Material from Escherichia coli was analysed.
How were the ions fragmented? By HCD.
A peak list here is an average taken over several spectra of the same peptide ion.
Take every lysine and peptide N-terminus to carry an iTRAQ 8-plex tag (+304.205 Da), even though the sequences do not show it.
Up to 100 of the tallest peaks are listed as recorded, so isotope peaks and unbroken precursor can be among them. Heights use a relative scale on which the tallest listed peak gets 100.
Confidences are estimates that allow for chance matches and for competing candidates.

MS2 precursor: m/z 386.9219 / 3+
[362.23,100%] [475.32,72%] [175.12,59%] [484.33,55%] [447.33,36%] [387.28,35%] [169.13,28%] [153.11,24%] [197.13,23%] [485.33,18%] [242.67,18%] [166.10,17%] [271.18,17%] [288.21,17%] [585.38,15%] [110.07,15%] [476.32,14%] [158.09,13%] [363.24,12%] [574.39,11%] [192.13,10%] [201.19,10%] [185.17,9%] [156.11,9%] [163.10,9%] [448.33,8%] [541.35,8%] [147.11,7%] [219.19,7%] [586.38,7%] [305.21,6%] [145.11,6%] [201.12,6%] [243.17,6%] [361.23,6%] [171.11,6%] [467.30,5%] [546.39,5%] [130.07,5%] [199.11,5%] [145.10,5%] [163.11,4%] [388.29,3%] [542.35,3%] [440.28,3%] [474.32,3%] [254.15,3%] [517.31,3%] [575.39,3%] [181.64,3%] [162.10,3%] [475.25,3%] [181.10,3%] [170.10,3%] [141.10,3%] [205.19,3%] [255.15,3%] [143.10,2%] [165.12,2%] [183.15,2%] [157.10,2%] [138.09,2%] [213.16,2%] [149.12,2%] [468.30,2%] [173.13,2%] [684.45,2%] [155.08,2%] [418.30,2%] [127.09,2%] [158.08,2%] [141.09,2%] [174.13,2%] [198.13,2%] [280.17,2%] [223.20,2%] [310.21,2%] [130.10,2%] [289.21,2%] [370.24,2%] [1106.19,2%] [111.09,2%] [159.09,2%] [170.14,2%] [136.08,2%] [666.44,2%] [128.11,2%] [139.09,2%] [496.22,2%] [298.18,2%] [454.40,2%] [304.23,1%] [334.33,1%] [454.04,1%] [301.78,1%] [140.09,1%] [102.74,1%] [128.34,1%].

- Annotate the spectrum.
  {"158.09": "y1-NH3", "159.09": "y1-NH3 M+1", "169.13": "internal PV-CO", "170.14": "internal PV-CO M+1", "171.11": "internal TP-CO", "173.13": "internal VT-CO", "175.12": "y1", "181.10": "internal TP-H2O", "185.17": "internal LV-CO", "197.13": "internal PV", "198.13": "internal PV M+1", "199.11": "internal TP", "201.12": "internal VT", "213.16": "internal LV", "242.67": "y4(2+)", "243.17": "y4(2+) M+1", "271.18": "y2-NH3", "280.17": "internal VTP-H2O", "288.21": "y2", "289.21": "y2 M+1", "298.18": "internal VTP", "305.21": "whole tag", "310.21": "internal PVL", "362.23": "b1", "363.24": "b1 M+1", "370.24": "y3-NH3", "447.33": "a2", "448.33": "a2 M+1", "467.30": "y4-NH3", "468.30": "y4-NH3 M+1", "475.32": "b2", "476.32": "b2 M+1", "484.33": "y4", "485.33": "y4 M+1", "546.39": "a3", "574.39": "b3", "575.39": "b3 M+1", "585.38": "y5", "586.38": "y5 M+1", "666.44": "y6-H2O", "684.45": "y6"}

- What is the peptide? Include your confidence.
  GLVTPVLR (prob. 99%)

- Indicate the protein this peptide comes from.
  Dihydrolipoyllysine-residue succinyltransferase component of 2-oxoglutarate dehydrogenase complex (sucB, P0AFG6), residues 278 to 285.

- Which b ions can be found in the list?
  b1, b2 and b3.

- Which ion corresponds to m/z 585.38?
  Ion y5 is the peak at m/z 585.38: the last 5 residues (TPVLR), charge 1+.

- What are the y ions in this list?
  y1, y2, y4, y5 and y6.